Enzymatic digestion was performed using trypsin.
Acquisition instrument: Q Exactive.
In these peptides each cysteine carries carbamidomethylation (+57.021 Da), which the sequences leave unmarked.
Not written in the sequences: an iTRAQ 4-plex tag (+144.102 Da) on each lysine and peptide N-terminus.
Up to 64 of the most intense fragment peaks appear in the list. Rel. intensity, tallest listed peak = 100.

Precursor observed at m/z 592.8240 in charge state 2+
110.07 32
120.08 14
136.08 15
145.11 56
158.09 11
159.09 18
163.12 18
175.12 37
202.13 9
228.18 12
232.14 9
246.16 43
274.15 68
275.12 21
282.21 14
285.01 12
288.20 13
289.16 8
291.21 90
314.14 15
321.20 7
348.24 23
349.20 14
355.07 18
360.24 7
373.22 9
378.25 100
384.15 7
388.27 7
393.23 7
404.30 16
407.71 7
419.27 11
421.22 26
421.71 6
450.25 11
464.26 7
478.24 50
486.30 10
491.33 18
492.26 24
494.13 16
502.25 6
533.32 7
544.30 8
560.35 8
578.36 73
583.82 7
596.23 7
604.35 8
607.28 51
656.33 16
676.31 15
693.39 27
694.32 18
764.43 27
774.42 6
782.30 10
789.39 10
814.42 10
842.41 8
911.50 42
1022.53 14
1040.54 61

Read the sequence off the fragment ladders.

Precursor record: m/z 592.8240 | charge 2+ | neutral mass 1183.633 Da.

From a start of water plus a proton (19.018), the y ions read from the C-terminal end:
y1 291.21: +272.19 = K(+144.10)
y2 378.25: +87.04 = S
y3 491.33: +113.08 = L/I
y4 578.36: +87.03 = S
y5 693.39: +115.03 = D
y6 764.43: +71.04 = A
y7 911.50: +147.07 = F
Subtracting the last y ion from MH+: 273.14 = E with the terminal +144.10

b series, read from the N-terminus, starting from a proton (1.007):
b1 274.15: +273.14 = E with the terminal +144.10
b2 421.22: +147.07 = F
b3 492.26: +71.04 = A
b4 607.28: +115.02 = D
b5 694.32: +87.04 = S
From the last b ion to the whole peptide (MH+, less water): 472.31 = a gap of unknown composition

Spectrum assigned to EFADSISK (calc. 1183.633 Da). Note that the steps do not separate L from I.

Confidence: very high
Assigned peaks: 120.08 (immonium F), 145.11 (tag ion), 246.16 (a1+), 274.15 (b1+), 291.21 (y1+), 360.24 (y2-H2O+), 378.25 (y2+), 393.23 (a2+), 421.22 (b2+), 464.26 (a3+), 491.33 (y3+), 492.26 (b3+), 560.35 (y4-H2O+), 578.36 (y4+), 583.82 (precursor-H2O++), 607.28 (b4+), 676.31 (b5-H2O+), 693.39 (y5+), 694.32 (b5+), 764.43 (y6+), 789.39 (b6-H2O+), 911.50 (y7+)